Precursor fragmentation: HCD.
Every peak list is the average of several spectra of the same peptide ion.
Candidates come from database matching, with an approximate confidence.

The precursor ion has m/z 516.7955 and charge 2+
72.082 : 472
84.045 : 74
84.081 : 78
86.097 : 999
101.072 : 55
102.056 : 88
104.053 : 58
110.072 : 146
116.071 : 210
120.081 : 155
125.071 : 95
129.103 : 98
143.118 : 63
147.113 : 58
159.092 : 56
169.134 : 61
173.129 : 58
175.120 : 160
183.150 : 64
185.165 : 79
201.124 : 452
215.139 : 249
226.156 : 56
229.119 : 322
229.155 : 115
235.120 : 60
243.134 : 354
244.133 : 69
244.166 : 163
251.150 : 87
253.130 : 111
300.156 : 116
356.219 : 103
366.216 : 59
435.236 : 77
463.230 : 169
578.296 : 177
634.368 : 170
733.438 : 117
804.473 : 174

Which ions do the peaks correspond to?
m/z 175.120: y1 +R
m/z 634.368: y5
m/z 733.438: y6 +V
m/z 804.473: y7 +A
m/z 229.119: b2 +DL
m/z 300.156: b3 +A
m/z 201.124: a2
m/z 72.082: imm V
m/z 86.097: imm L/I
m/z 120.081: imm F

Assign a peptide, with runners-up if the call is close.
{"DLAVNFVVR": "high, 99%"}